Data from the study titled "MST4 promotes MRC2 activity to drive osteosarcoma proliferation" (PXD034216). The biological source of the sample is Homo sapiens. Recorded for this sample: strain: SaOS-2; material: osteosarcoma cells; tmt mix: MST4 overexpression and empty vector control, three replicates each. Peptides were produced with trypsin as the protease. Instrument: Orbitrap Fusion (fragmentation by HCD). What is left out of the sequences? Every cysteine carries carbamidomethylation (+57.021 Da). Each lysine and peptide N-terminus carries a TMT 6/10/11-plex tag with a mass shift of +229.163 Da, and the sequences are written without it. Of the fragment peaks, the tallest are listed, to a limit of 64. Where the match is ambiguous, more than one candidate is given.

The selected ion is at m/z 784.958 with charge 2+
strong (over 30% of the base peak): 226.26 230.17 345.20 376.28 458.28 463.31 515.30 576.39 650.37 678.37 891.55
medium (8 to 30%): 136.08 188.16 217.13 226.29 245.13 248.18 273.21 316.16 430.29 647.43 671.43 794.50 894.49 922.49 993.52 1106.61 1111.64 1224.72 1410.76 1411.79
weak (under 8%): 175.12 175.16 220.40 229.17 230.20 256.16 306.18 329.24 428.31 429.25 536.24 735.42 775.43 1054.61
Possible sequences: {"DLGYPFALSK": 0.99}
Mods: only the fixed ones; Molecular formula: C69[13C]8H119N13[15N]2O19; Explained intensity: 81%; Taxon: Homo sapiens; Measured neutral mass: 1567.901 Da; Order taken from the database: none
What each peak is: 376.28: y1 +K | 463.31: y2 +S | 576.39: y3 +L | 647.43: y4 +A | 794.50: y5 +F | 891.55: y6 +P | 1054.61: y7 +Y | 1111.64: y8 +G | 1224.72: y9 +L | 345.20: b1 +D | 458.28: b2 +L | 515.30: b3 +G | 678.37: b4 +Y | 775.43: b5 +P | 922.49: b6 +F | 993.52: b7 +A | 1106.61: b8 +L | 430.29: a2 | 650.37: a4 | 894.49: a6 | 217.13: internal PF-28 | 245.13: internal PF | 316.16: internal PFA | 429.25: internal PFAL | 136.08: imm Y | 230.17: intact tag